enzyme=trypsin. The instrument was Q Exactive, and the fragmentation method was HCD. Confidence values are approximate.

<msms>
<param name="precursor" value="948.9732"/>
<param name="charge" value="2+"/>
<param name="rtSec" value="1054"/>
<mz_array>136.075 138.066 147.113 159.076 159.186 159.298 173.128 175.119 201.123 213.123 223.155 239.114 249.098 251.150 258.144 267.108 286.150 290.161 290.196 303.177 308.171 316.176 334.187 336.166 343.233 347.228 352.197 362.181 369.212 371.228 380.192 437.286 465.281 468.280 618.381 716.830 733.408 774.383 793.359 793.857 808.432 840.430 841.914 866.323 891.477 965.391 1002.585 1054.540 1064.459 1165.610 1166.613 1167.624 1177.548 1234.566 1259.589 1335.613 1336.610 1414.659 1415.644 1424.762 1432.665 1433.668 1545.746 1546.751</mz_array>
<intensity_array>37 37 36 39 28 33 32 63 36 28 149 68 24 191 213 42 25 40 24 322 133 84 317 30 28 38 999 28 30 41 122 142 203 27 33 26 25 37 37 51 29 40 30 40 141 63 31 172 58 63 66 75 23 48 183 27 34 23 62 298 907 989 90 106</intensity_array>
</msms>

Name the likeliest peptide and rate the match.
ITHLPTGLVVC[+57.0215]C[+57.0215]QDQR
Probability: 99%

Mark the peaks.
175.119	y1
303.177	y2
866.323	y6
965.391	y7
1064.459	y8
1177.548	y9
1234.566	y10
1335.613	y11
1432.665	y12
716.830	y12^2
1545.746	y13
841.914	y14^2
352.197	b3
465.281	b4
286.150	y2-17
1414.659	y12-18
1415.644	y12-17
334.187	b3-18
437.286	a4
159.076	internal TG
223.155	internal HL-28
239.114	internal TH
251.150	internal HL
369.212	internal LPTG
371.228	internal TGLV
468.280	internal PTGLV
1336.610	y11 iso1
1433.668	y12 iso1
1546.751	y13 iso1

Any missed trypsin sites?
No missed sites.

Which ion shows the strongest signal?
The ion b3 gives the peak at m/z 352.197; it corresponds to the first 3 residues (ITH), charge 1+.

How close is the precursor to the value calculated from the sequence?
Since the calculated m/z is 948.9746, the error works out to -1.4 ppm.